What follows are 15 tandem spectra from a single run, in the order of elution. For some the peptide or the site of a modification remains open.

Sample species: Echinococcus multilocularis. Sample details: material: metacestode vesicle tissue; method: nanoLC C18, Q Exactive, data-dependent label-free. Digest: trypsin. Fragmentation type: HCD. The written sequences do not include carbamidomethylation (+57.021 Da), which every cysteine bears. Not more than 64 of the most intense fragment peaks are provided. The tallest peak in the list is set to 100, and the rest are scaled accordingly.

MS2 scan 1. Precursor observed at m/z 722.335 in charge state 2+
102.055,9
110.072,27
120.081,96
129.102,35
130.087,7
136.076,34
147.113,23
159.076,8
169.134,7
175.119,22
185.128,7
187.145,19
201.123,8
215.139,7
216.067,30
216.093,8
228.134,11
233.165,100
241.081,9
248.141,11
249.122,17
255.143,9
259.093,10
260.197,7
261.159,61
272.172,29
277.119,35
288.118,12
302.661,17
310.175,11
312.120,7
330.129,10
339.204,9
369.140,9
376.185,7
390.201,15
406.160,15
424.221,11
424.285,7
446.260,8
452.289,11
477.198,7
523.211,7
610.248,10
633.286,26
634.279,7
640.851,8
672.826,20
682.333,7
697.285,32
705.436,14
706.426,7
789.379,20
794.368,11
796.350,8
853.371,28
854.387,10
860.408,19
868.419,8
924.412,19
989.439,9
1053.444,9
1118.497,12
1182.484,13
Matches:
- IFEEAGVSSM[Oxidation]DNK with an M+1 precursor	fairly high
Modified residues: oxidation on M10; Bonds covered: 11 of 12; Protein: N ethylmaleimide sensitive factor attachment (EmuJ_000906800, A0A068YA79); Observed mass: 1442.655 Da (M+1 peak); Order not shown by the fragments: I1-F2
Explained peaks: 147.11 [y1], 376.19 [y3], 523.21 [y4], 610.25 [y5], 697.29 [y6], 796.35 [y7], 853.37 [y8], 924.41 [y9], 1053.44 [y10], 261.16 [b2], 390.20 [b3], 1182.48 [b11], 129.10 [y1-H2O], 130.09 [y1-NH3], 633.29 [y6-CH4SO], 860.41 [y9-CH4SO], 1118.50 [y11-CH4SO], 233.17 [a2], 228.13 [internal AGV], 312.12 [internal EEA-H2O], 330.13 [internal EEA], 406.16 [internal FEE], 477.20 [internal FEEA], 102.06 [immonium E], 120.08 [immonium F]

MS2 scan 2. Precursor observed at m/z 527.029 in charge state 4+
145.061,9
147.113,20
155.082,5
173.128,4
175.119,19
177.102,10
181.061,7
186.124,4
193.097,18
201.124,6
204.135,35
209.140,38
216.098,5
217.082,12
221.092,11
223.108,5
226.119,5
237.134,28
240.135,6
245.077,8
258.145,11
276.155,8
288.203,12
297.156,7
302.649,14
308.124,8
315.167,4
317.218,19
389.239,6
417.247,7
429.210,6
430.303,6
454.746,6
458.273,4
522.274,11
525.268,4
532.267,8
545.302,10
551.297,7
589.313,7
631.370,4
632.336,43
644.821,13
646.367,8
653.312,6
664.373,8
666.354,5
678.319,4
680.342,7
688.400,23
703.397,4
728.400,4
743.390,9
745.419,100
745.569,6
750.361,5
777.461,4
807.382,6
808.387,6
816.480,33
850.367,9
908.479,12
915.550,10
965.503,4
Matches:
- ISDHQTRPQPQAISQELR with an M+1 precursor	high
Modified residues: none; Bonds covered: 10 of 17; Protein: Metacestode specific membrane protein 1 (mmp1, Q8I7B9); Observed mass: 2104.087 Da (M+1 peak); Order not shown by the fragments: I1-S2, D3-H4, Q5-Q9, P10-Q11
Explained peaks: 175.12 [y1], 288.20 [y2], 417.25 [y3], 545.30 [y4], 632.34 [y5], 745.42 [y6], 551.30 [y14+++], 201.12 [b2], 532.27 [b9++], 644.82 [b11++], 680.34 [b12++], 728.40 [y6-NH3], 173.13 [a2], 522.27 [precursor-H2O++++], 297.16 [internal PQA]

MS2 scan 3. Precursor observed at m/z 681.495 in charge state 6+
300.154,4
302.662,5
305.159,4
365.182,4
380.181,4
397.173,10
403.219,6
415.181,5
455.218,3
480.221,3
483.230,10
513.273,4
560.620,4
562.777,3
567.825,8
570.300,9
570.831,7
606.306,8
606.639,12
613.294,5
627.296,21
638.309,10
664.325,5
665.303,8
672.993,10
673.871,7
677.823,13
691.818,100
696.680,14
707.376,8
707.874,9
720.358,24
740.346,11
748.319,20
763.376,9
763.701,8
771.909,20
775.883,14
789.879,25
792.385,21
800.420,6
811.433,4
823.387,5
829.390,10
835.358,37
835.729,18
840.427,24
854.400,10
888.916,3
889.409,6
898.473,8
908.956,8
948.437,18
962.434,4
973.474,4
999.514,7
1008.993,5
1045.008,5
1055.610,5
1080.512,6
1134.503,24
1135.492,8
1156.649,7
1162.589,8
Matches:
- RPNDVGEREAEEPVESEAAAEHHESGEAIRPAEVTQR with an M+2 precursor	high
Modified residues: none; Bonds covered: 17 of 36; Protein: Expressed conserved protein (EmuJ_000412500, A0A068Y422); Observed mass: 4082.926 Da (M+2 peak); Order not shown by the fragments: R1-D4, V5-A10, H23-E24, S25-E27, A28-R30, P31-R37
Explained peaks: 800.42 [y7], 570.83 [y10++], 707.38 [y13++], 840.43 [y15++], 560.62 [y15+++], 908.96 [y16++], 606.31 [y16+++], 973.47 [y17++], 1008.99 [y18++], 672.99 [y18+++], 696.68 [y19+++], 720.36 [y20+++], 763.38 [y21+++], 792.39 [y22+++], 483.23 [b4], 562.78 [b10++], 627.30 [b11++], 691.82 [b12++], 740.35 [b13++], 789.88 [b14++], 854.40 [b15++], 962.43 [b17++], 888.92 [b16-H2O++], 889.41 [b16-NH3++], 300.15 [internal AEV], 606.64 [y16+++ 13C], 707.87 [y13++ 13C]

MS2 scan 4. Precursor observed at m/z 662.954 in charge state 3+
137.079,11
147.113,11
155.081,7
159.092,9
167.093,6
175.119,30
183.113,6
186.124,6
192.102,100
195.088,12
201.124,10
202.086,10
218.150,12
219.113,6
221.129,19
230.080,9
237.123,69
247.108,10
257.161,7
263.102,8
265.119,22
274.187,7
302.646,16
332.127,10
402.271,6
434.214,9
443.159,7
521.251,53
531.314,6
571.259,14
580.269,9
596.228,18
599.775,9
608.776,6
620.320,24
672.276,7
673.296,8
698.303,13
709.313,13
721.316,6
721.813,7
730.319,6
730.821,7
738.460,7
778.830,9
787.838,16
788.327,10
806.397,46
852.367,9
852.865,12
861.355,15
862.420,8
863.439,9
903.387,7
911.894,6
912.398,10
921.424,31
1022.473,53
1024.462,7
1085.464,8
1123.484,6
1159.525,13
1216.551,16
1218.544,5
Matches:
- YTFDNEGHTDWVSCVR with an M+1 precursor	high
Modified residues: only the fixed ones; Bonds covered: 15 of 15; Protein: Small ribosomal subunit protein RACK1 (EmuJ_001132500, A0A068YN68); Observed mass: 1985.840 Da (M+1 peak); Order not shown by the fragments: none
Explained peaks: 175.12 [y1], 274.19 [y2], 434.21 [y3], 521.25 [y4], 620.32 [y5], 806.40 [y6], 921.42 [y7], 1022.47 [y8], 1159.53 [y9], 580.27 [y9++], 1216.55 [y10], 608.78 [y10++], 673.30 [y11++], 730.32 [y12++], 787.84 [y13++], 911.89 [y15++], 265.12 [b2], 257.16 [y2-NH3], 571.26 [y9-H2O++], 599.78 [y10-H2O++], 721.32 [y12-H2O++], 721.81 [y12-NH3++], 778.83 [y13-H2O++], 852.37 [y14-H2O++], 852.87 [y14-NH3++], 903.39 [y15-NH3++], 247.11 [b2-H2O], 237.12 [a2], 167.09 [internal GH-CO], 195.09 [internal GH], 263.10 [internal FD], 159.09 [immonium W], 730.82 [y12++ 13C], 912.40 [y15++ 13C]

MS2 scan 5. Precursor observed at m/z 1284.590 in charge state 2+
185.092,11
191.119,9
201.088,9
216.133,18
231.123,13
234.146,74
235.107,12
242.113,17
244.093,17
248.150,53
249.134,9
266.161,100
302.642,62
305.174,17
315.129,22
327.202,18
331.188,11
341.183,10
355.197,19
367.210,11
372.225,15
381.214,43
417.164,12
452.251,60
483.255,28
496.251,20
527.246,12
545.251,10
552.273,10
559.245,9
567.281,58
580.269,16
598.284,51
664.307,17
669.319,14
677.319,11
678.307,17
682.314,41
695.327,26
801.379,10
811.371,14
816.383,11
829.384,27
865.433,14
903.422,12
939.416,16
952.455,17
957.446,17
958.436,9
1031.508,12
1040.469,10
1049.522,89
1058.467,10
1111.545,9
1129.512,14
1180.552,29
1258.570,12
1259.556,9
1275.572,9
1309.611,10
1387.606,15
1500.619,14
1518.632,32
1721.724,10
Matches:
- HKTEADFQTAEEMPSGLQDAFSK with an M+1 precursor	high
Modified residues: none; Bonds covered: 17 of 22; Protein: Mitochondrial import receptor subunit tom34 (EmuJ_000887500, A0A068Y8X6); Observed mass: 2567.165 Da (M+1 peak); Order not shown by the fragments: H1-K2, T9-A10, G16-L17, Q18-D19, S22-K23
Explained peaks: 234.15 [y2], 381.21 [y3], 452.25 [y4], 695.33 [y6], 865.43 [y8], 952.46 [y9], 1049.52 [y10], 1180.55 [y11], 1309.61 [y12], 266.16 [b2], 367.21 [b3], 496.25 [b4], 567.28 [b5], 682.31 [b6], 829.38 [b7], 957.45 [b8], 1129.51 [b10], 1258.57 [b11], 1387.61 [b12], 1518.63 [b13], 1058.47 [b19++], 216.13 [y2-H2O], 677.32 [y6-H2O], 678.31 [y6-NH3], 1031.51 [y10-H2O], 248.15 [b2-H2O], 249.13 [b2-NH3], 664.31 [b6-H2O], 811.37 [b7-H2O], 939.42 [b8-H2O], 1040.47 [b9-H2O], 1500.62 [b13-H2O], 1275.57 [precursor-NH3++], 185.09 [internal PS], 201.09 [internal EA], 235.11 [internal FS], 242.11 [internal PSG], 244.09 [internal QD], 315.13 [internal QDA], 355.20 [internal PSGL], 417.16 [internal TEAD], 483.26 [internal PSGLQ], 598.28 [internal PSGLQD]

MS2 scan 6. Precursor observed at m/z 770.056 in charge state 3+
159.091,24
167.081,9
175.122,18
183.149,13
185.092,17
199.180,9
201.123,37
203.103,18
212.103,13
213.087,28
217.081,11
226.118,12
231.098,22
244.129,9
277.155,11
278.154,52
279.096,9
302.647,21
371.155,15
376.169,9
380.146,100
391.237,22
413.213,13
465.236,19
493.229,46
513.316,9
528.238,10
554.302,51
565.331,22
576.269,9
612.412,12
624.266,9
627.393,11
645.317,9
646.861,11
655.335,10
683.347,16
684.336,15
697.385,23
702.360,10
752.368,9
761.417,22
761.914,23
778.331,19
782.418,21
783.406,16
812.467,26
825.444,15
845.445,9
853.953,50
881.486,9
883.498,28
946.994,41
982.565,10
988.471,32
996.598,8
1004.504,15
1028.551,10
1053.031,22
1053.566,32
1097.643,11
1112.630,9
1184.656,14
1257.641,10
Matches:
- TTPDWGQQTYPYSLRPLAGR with an M+1 precursor	high
Modified residues: none; Bonds covered: 11 of 19; Protein: Large ribosomal subunit protein uL18m (EmuJ_000896000, A0A068YG46); Observed mass: 2307.146 Da (M+1 peak); Order not shown by the fragments: P11-R15, P16-G19
Explained peaks: 175.12 [y1], 513.32 [y5], 565.33 [y10++], 646.86 [y11++], 697.39 [y12++], 761.42 [y13++], 825.44 [y14++], 853.95 [y15++], 946.99 [y16++], 1004.50 [y17++], 1053.03 [y18++], 702.36 [y18+++], 203.10 [b2], 1112.63 [y10-NH3], 845.45 [y15-NH3++], 185.09 [b2-H2O], 159.09 [immonium W], 761.91 [y13++ 13C]

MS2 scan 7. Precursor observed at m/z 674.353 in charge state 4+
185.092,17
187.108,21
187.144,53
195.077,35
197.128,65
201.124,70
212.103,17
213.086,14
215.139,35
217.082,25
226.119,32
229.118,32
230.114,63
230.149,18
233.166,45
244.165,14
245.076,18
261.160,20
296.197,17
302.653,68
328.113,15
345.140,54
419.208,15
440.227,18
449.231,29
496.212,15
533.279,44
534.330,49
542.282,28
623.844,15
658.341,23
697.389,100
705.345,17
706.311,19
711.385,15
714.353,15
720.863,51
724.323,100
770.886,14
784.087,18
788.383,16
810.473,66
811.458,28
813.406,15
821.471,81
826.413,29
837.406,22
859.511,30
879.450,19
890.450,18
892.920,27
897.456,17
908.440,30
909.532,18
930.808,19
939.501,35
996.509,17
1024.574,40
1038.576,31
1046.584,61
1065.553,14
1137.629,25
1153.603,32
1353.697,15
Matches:
- TQDPPIHHDLSVSLEDVLYGTTKK with an M+1 precursor	fairly high
Modified residues: none; Bonds covered: 9 of 23; Protein: DnaJ homolog subfamily B member 13 (A0A068Y8S0); Observed mass: 2693.383 Da (M+1 peak); Order not shown by the fragments: T1-Q2, P4-S13, G20-K24
Explained peaks: 534.33 [y5], 697.39 [y6], 810.47 [y7], 909.53 [y8], 1024.57 [y9], 1153.60 [y10], 230.11 [b2], 345.14 [b3], 714.35 [b13++], 770.89 [b14++], 892.92 [b16++], 230.15 [y4-H2O++], 212.10 [b2-H2O], 213.09 [b2-NH3], 328.11 [b3-NH3], 908.44 [b8-H2O], 705.35 [b13-H2O++], 826.41 [b15-H2O++]

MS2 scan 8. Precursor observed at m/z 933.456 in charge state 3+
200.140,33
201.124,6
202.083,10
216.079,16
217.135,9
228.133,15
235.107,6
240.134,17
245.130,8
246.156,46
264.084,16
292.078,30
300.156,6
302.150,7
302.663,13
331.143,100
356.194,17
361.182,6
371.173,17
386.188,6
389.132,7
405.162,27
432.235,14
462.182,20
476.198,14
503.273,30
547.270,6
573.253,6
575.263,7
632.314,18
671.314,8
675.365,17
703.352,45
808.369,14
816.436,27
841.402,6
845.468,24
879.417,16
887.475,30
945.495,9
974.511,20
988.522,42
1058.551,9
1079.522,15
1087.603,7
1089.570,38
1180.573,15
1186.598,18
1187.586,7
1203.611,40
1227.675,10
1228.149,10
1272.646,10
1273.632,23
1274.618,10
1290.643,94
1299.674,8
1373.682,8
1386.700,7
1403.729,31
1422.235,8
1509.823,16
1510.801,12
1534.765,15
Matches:
- EKEHLIESTDELGN[Deamidated]DLEGIMQLQR	very low
- EKEHLIESTDELGNDLEGIMQLQR with an M+1 precursor	very low
Either deamidation, or the instrument picked a heavier isotope.
Observed mass: 2797.346 Da
Explained peaks for the first candidate: 675.37 [y5], 845.47 [y7], 974.51 [y8], 1087.60 [y9], 240.13 [b2-H2O]

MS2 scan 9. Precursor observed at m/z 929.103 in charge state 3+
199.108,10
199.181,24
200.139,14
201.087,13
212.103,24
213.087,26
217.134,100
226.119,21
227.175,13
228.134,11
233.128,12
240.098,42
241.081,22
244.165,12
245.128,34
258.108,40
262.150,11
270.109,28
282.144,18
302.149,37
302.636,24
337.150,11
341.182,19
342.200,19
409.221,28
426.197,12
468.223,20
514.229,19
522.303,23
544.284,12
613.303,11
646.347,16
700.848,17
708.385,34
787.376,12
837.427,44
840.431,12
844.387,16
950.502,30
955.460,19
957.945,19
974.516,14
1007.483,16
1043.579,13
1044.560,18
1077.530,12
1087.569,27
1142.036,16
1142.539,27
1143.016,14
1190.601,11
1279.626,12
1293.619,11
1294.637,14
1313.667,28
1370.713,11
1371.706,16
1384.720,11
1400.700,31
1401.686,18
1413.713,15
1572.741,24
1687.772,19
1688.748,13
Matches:
- EQPFGPDVNIDGDSPEHLEWIFSR with an M+1 precursor	high
Modified residues: none; Bonds covered: 15 of 23; Protein: NEDD8-activating enzyme E1 catalytic subunit (EmuJ_000970100, A0A068YI94); Observed mass: 2784.287 Da (M+1 peak); Order not shown by the fragments: E1-Q2, P3-F4, G5-D7, N9-I10, G12-D13, P15-E16, S23-R24
Explained peaks: 262.15 [y2], 409.22 [y3], 522.30 [y4], 708.39 [y5], 837.43 [y6], 950.50 [y7], 1087.57 [y8], 544.28 [y8++], 1313.67 [y10], 1400.70 [y11], 700.85 [y11++], 1572.74 [y13], 1687.77 [y14], 844.39 [y14++], 957.95 [y16++], 1007.48 [y17++], 1142.04 [y20++], 258.11 [b2], 245.13 [y2-NH3], 240.10 [b2-H2O], 241.08 [b2-NH3], 337.15 [b3-H2O], 200.14 [internal NI-CO], 213.09 [internal PD], 226.12 [internal QP], 228.13 [internal NI], 270.11 [internal GPD], 302.15 [internal PFG], 426.20 [internal PDVN], 514.23 [internal PFGPD], 1142.54 [y20++ 13C]

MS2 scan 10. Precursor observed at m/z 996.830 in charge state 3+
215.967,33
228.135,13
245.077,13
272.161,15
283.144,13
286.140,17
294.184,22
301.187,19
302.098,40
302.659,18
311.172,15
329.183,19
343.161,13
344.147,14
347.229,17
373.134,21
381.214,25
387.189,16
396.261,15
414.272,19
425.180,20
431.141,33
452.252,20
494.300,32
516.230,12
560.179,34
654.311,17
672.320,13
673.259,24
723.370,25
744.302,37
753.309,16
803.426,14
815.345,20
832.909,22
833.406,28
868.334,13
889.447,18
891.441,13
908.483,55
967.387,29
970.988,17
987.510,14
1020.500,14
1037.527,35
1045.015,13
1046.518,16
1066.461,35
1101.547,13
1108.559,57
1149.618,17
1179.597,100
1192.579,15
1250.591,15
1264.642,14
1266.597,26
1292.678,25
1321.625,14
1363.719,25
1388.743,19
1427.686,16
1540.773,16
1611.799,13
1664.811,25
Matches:
- LGTGLDDLNFYIGDEAIAAEGKNDFSLK with an M+2 precursor	high
Modified residues: none; Bonds covered: 16 of 27; Protein: Actin protein 3B (EmuJ_000292600, A0A068XZE9); Observed mass: 2987.468 Da (M+2 peak); Order not shown by the fragments: L1-T3, L5-D7, N9-F10, G13-E15, G21-K22, N23-D24, S26-K28
Explained peaks: 347.23 [y3], 494.30 [y4], 723.37 [y6], 908.48 [y8], 1037.53 [y9], 1108.56 [y10], 1179.60 [y11], 1292.68 [y12], 1363.72 [y13], 1664.81 [y16], 832.91 [y16++], 889.45 [y17++], 970.99 [y18++], 1101.55 [y20++], 272.16 [b3], 329.18 [b4], 672.32 [b7], 1046.52 [b10], 1020.50 [y9-NH3], 311.17 [b4-H2O], 654.31 [b7-H2O], 301.19 [a4], 228.14 [internal LN], 245.08 [internal DE], 286.14 [internal GLD], 302.10 [internal GDE], 343.16 [internal DLN], 344.15 [internal LDD], 373.13 [internal GDEA], 387.19 [internal TGLD], 425.18 [internal NFY], 833.41 [y16++ 13C]

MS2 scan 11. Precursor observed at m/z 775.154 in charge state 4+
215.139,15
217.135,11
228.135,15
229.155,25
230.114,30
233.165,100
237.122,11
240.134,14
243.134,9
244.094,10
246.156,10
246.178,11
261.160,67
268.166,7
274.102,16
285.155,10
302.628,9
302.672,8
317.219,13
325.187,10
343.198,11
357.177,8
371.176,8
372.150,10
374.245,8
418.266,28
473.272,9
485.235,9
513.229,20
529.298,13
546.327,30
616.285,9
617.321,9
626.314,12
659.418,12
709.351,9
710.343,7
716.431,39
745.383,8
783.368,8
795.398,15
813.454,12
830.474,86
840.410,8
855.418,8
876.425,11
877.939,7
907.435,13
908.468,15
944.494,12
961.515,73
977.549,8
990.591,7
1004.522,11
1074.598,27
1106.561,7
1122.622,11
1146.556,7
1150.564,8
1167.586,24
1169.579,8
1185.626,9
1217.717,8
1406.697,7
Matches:
- FIINEQMKYPAASGELTQLMNGIQTAVK with an M+2 precursor	high
Modified residues: none; Bonds covered: 15 of 27; Observed mass: 3096.587 Da (M+2 peak); Order not shown by the fragments: F1-I2, N4-Q6, P10-E15, L16-Q18, G22-I23, V27-K28
Explained peaks: 246.18 [y2], 317.22 [y3], 418.27 [y4], 546.33 [y5], 716.43 [y7], 830.47 [y8], 961.52 [y9], 1074.60 [y10], 261.16 [b2], 374.25 [b3], 745.38 [b6], 876.43 [b7], 1004.52 [b8], 1167.59 [b9], 840.41 [b15++], 229.16 [y2-NH3], 529.30 [y5-NH3], 813.45 [y8-NH3], 944.49 [y9-NH3], 1185.63 [y11-NH3], 1150.56 [b9-NH3], 233.17 [a2], 215.14 [internal LT], 228.14 [internal IN], 230.11 [internal TQ], 240.13 [internal PAA], 243.13 [internal EL], 244.09 [internal NE], 274.10 [internal SGE], 285.16 [internal NGI], 325.19 [internal LTQ-H2O], 343.20 [internal LTQ], 357.18 [internal INE], 372.15 [internal NEQ], 485.24 [internal INEQ], 513.23 [internal PAASGE]

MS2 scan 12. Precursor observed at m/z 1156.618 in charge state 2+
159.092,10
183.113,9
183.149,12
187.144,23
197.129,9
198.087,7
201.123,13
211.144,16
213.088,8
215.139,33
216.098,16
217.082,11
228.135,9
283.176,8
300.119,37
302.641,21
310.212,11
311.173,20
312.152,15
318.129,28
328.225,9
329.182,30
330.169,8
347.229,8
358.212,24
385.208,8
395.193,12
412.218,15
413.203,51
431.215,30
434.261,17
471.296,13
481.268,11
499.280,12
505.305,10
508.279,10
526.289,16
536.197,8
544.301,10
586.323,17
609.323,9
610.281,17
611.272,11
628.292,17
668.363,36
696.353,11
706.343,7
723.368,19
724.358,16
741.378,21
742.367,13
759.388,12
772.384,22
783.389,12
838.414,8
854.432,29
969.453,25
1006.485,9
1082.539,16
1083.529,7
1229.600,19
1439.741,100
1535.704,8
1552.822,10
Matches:
- ISETLNTLPLFIDADYASTVK with an M+1 precursor	fairly high
Modified residues: none; Bonds covered: 15 of 20; Protein: SURF1-like protein (EmuJ_000425750, A0A068Y4C8); Observed mass: 2311.221 Da (M+1 peak); Order not shown by the fragments: I1-S2, N6-T7, P9-L10, T19-K21
Explained peaks: 347.23 [y3], 434.26 [y4], 505.31 [y5], 668.36 [y6], 783.39 [y7], 854.43 [y8], 969.45 [y9], 1082.54 [y10], 1229.60 [y11], 1439.74 [y13], 1552.82 [y14], 201.12 [b2], 330.17 [b3], 431.22 [b4], 544.30 [b5], 759.39 [b7], 183.11 [b2-H2O], 312.15 [b3-H2O], 413.20 [b4-H2O], 526.29 [b5-H2O], 741.38 [b7-H2O], 742.37 [b7-NH3], 183.15 [internal LP-CO], 187.14 [internal TL-CO], 197.13 [internal TL-H2O], 198.09 [internal NT-H2O], 211.14 [internal LP], 215.14 [internal TL], 216.10 [internal NT], 217.08 [internal SE], 228.14 [internal LN], 300.12 [internal SET-H2O], 311.17 [internal TLN-H2O], 318.13 [internal SET], 329.18 [internal TLN], 358.21 [internal PLF], 471.30 [internal LPLF], 586.32 [internal PLFID]

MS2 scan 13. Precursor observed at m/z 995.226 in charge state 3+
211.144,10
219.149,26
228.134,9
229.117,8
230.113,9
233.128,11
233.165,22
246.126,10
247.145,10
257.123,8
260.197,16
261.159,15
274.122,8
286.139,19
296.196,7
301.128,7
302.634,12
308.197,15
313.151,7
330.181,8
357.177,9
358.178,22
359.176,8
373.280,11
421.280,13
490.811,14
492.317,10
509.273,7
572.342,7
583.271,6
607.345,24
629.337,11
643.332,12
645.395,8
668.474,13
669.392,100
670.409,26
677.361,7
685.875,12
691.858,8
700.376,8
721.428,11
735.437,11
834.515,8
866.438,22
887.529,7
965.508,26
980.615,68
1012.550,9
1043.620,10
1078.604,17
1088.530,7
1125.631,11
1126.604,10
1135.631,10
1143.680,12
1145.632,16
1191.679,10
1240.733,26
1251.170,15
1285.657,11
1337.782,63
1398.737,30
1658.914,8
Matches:
- FVPPLLADKYNLCLPPYPGASPVVLLK with an M+2 precursor	fairly high
Modified residues: only the fixed ones; Bonds covered: 8 of 26; Protein: NAD(P)H-hydrate epimerase (abp, B9W5G7); Observed mass: 2982.656 Da (M+2 peak); Order not shown by the fragments: F1-V2, P3-L14, P18-S21, P22-V24, L26-K27
Explained peaks: 260.20 [y2], 373.28 [y3], 668.47 [y6], 980.62 [y10], 490.81 [y10++], 1143.68 [y11], 572.34 [y11++], 1240.73 [y12], 1337.78 [y13], 669.39 [y13++], 247.15 [b2], 219.15 [a2], 296.20 [internal PVV], 308.20 [internal PPL], 313.15 [internal PGAS], 358.18 [internal PPY], 421.28 [internal PPLL], 492.32 [internal PPLLA], 509.27 [internal PGASPV], 607.35 [internal PPLLAD]

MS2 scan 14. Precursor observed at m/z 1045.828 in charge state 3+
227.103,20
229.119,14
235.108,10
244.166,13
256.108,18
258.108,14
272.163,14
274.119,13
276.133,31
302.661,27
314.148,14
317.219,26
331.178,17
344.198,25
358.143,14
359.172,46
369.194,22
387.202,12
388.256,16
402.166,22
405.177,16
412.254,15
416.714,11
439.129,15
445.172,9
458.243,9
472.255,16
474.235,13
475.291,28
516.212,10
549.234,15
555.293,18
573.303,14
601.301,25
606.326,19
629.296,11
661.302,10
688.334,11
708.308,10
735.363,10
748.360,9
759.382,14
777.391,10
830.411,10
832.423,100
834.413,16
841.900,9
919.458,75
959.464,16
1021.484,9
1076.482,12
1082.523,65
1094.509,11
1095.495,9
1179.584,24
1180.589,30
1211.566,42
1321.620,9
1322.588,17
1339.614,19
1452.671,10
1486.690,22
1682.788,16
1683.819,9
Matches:
- WSLAYGVDMAPNFPVFQEYSPEMSALGK with an M+1 precursor	fairly high
Modified residues: none; Bonds covered: 17 of 27; Observed mass: 3134.462 Da (M+1 peak); Order not shown by the fragments: W1-S2, Y5-V7, D8-A10, P11-F13, P14-V15, L26-K28
Explained peaks: 317.22 [y3], 388.26 [y4], 475.29 [y5], 606.33 [y6], 735.36 [y7], 832.42 [y8], 416.71 [y8++], 919.46 [y9], 1082.52 [y10], 1211.57 [y11], 1339.61 [y12], 1486.69 [y13], 1682.79 [y15], 841.90 [y15++], 274.12 [b2], 387.20 [b3], 458.24 [b4], 777.39 [b7], 1094.51 [b10], 1452.67 [b13], 1321.62 [y12-H2O], 1322.59 [y12-NH3], 661.30 [y12-H2O++], 256.11 [b2-H2O], 369.19 [b3-H2O], 759.38 [b7-H2O], 1076.48 [b10-H2O], 227.10 [internal PE], 235.11 [internal AY], 258.11 [internal QE], 272.16 [internal SLA], 276.13 [internal FQ], 344.20 [internal FPV], 358.14 [internal PEM], 359.17 [internal PNF], 405.18 [internal FQE], 445.17 [internal SPEM], 472.26 [internal PVFQ], 516.21 [internal PEMSA], 555.29 [internal PNFPV], 601.30 [internal PVFQE], 629.30 [internal PEMSAL]

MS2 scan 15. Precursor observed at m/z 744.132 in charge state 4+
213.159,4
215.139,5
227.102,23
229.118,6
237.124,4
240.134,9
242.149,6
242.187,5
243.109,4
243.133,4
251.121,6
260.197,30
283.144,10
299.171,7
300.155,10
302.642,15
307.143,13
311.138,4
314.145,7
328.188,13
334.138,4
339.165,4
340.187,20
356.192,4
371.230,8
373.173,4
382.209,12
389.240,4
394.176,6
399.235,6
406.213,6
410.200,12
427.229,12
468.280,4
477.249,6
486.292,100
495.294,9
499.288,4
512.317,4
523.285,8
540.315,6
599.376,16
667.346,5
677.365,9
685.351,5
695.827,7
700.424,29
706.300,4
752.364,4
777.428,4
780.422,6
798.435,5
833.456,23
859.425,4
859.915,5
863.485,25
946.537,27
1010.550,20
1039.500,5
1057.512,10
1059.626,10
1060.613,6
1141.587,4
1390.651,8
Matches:
- EKLQGELSGDFGELVDLMFYTIPELK with an M+2 precursor	high
Modified residues: none; Bonds covered: 16 of 25; Protein: Annexin (EmuJ_000041200, A0A087VWP5); Observed mass: 2972.499 Da (M+2 peak); Order not shown by the fragments: E1-L3, G5-E6, S8-D10, F11-E13, V15-D16, L25-K26
Explained peaks: 260.20 [y2], 389.24 [y3], 486.29 [y4], 599.38 [y5], 700.42 [y6], 863.49 [y7], 1010.55 [y8], 1141.59 [y9], 371.23 [b3], 499.29 [b4], 685.35 [b6], 798.44 [b7], 1057.51 [b10], 1390.65 [b13], 695.83 [b13++], 752.36 [b14++], 859.43 [b16++], 242.19 [y2-H2O], 468.28 [y4-H2O], 240.13 [b2-H2O], 667.35 [b6-H2O], 780.42 [b7-H2O], 1039.50 [b10-H2O], 213.16 [internal LV], 215.14 [internal TI], 227.10 [internal PE], 229.12 [internal DL], 242.15 [internal LQ], 243.13 [internal EL], 283.14 [internal FY-CO], 299.17 [internal LQG], 300.16 [internal GEL], 311.14 [internal FY], 328.19 [internal LVD], 334.14 [internal FGE], 340.19 [internal IPE], 373.17 [internal LSGD]